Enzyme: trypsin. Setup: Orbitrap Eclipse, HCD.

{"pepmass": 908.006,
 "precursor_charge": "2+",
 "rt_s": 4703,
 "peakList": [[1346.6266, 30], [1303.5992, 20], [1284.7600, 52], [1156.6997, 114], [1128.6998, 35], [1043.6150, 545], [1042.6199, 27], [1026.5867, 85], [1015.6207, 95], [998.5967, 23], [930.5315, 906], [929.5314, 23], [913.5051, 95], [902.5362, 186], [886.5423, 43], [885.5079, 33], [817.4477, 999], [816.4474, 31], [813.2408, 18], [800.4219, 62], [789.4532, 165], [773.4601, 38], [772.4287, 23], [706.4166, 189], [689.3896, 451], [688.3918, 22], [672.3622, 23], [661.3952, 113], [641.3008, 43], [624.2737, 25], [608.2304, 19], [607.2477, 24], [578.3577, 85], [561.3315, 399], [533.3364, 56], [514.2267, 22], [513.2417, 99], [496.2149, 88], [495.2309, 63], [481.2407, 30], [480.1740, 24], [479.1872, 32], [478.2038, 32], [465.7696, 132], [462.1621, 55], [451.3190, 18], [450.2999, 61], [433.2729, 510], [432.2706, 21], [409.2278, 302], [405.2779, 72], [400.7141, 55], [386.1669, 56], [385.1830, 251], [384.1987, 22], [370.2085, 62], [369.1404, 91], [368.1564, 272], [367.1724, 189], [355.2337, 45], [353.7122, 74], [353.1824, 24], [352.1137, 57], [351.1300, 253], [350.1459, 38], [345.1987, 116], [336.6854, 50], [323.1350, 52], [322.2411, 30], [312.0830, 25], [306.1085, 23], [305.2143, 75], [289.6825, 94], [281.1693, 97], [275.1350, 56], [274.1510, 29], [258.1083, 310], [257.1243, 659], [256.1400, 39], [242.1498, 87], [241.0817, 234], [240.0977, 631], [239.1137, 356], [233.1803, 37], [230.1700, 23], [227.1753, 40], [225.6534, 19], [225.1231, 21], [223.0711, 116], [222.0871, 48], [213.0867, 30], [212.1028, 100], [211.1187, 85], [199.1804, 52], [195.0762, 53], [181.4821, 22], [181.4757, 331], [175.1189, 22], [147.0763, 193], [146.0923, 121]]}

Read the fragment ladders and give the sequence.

Precursor at m/z 908.006 and 2+, hence neutral mass 1813.997 Da.

Reading the b ions from the N-terminus, with a proton (1.007) as the start:
b1 433.2729: +432.2656 = Q with the terminal +304.21
b2 561.3315: +128.0586 = Q
b3 689.3896: +128.0581 = Q
b4 817.4477: +128.0581 = Q
b5 930.5315: +113.0838 = L/I
b6 1043.6150: +113.0835 = L/I
b7 1156.6997: +113.0847 = L/I
b8 1284.7600: +128.0603 = Q
Last b ion to MH+ minus water: 512.23 = residues not identified by this step

Together the steps give (tmtpro)-QQQQLLLQ[gap 512.23], with each open stretch written as its mass. L is written for L/I.

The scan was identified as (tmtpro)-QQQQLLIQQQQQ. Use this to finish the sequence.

512.23 = QQQQ (calculated 512.234)
Whole peptide: calculated 1813.997 Da, measured 1813.997.

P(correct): 0.99
Explained peaks:
147.0763 → y1
199.1804 → internal LL-CO
227.1753 → internal LL
242.1498 → internal QL
257.1243 → y2-H2O
258.1083 → y2-NH3
275.1350 → y2
305.2143 → tag ion
355.2337 → internal QLL
370.2085 → internal QQL
385.1830 → y3-H2O
386.1669 → y3-NH3
405.2779 → a1
433.2729 → b1
513.2417 → y4-H2O
514.2267 → y4-NH3
533.3364 → a2
561.3315 → b2
661.3952 → a3
672.3622 → b3-NH3
689.3896 → b3
789.4532 → a4
800.4219 → b4-NH3
817.4477 → b4
902.5362 → a5
913.5051 → b5-NH3
930.5315 → b5
1015.6207 → a6
1026.5867 → b6-NH3
1043.6150 → b6
1128.6998 → a7
1156.6997 → b7
1284.7600 → b8